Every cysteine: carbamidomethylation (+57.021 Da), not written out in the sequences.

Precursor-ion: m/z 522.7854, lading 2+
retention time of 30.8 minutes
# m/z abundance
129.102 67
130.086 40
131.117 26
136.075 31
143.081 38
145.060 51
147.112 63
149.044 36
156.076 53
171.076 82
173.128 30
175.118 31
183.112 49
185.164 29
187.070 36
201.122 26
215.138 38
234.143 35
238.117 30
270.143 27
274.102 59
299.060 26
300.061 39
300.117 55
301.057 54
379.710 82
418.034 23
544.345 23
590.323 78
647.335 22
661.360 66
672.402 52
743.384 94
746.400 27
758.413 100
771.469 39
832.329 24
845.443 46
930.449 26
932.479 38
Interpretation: SGEVQNLAVK, 0.99
Mods: none
Bonds covered: 5 of 9
Taxon: Mus musculus
Precursor neutral mass: 1043.556 Da
Assigned peaks: 129.102 y(1)-H2O+; 130.086 y(1)-NH3+; 145.060 b(2)+; 147.112 y(1)+; 274.102 b(3)+; 544.345 y(5)+; 672.402 y(6)+; 771.469 y(7)+
Likely also present: LSSPATLNSR [z=2] - 175.118 y(1)+; 201.122 b(2)+; 590.323 y(5)+; 661.360 y(6)+; 758.413 y(7)+; 845.443 y(8)+; 932.479 y(9)+

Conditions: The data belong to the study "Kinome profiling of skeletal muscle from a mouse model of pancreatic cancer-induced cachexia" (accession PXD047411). The sample derives from Mus musculus. Recorded for this sample: strain: C57BL/6J; material: quadriceps muscle; extract: multiplexed kinase inhibitor bead enrichment. Protease for the digest: trypsin. MS instrument: Q Exactive HF | fragmentation: HCD.